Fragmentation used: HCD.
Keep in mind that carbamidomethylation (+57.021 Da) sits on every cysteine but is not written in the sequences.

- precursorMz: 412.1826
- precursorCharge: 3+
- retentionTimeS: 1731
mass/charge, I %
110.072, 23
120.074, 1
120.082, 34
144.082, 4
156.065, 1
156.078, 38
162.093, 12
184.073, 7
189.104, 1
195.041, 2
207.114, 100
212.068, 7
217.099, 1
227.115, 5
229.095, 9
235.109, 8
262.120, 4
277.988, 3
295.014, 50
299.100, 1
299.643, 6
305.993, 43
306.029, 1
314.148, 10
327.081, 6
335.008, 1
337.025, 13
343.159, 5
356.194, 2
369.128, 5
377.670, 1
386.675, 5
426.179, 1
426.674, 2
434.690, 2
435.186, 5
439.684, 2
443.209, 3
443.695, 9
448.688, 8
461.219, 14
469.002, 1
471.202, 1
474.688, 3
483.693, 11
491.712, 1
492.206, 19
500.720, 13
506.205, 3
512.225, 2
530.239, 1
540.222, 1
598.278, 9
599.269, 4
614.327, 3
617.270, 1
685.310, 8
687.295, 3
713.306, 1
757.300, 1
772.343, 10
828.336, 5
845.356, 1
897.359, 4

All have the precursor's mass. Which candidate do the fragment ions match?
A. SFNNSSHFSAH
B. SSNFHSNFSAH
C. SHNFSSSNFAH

SFNNSSHFSAH, option A.

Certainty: 99%
Marked peaks:
110.072	imm H
120.082	imm F
156.078	y1
207.114	a2
217.099	b2-H2O
227.115	y2
229.095	internal NN
235.109	b2
262.120	internal FN
299.643	y5 2+
314.148	y3
343.159	y6 2+
377.670	y7-H2O 2+
386.675	y7 2+
426.179	internal NSSH
434.690	y8-H2O 2+
435.186	y8-NH3 2+
443.209	y4-H2O
443.695	y8 2+
461.219	y4
491.712	y9-H2O 2+
492.206	y9-NH3 2+
500.720	y9 2+
598.278	y5
685.310	y6
757.300	b7-NH3
772.343	y7